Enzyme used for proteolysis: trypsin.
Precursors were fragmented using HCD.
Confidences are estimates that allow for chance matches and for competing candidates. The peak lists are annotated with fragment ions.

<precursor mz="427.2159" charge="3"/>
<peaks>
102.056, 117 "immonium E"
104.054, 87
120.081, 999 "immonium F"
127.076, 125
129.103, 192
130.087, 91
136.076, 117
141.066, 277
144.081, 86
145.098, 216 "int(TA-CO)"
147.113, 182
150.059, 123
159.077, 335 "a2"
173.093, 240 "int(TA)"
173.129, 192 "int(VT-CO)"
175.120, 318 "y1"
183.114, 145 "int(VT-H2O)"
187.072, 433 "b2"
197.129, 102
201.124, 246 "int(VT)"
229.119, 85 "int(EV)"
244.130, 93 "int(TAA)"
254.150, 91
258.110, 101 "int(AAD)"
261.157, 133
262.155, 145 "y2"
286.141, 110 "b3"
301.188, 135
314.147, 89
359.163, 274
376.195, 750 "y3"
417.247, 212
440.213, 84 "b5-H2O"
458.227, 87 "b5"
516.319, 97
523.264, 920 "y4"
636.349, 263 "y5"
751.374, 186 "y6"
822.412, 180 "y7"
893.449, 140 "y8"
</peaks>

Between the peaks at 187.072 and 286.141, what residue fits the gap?
The two peaks differ by 99.069; this matches valine (V), residue mass 99.068.

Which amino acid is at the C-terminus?
That is arginine (R).

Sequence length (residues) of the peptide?
12 residues long.

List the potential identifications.
* GEVTAADLFNSR: 0.99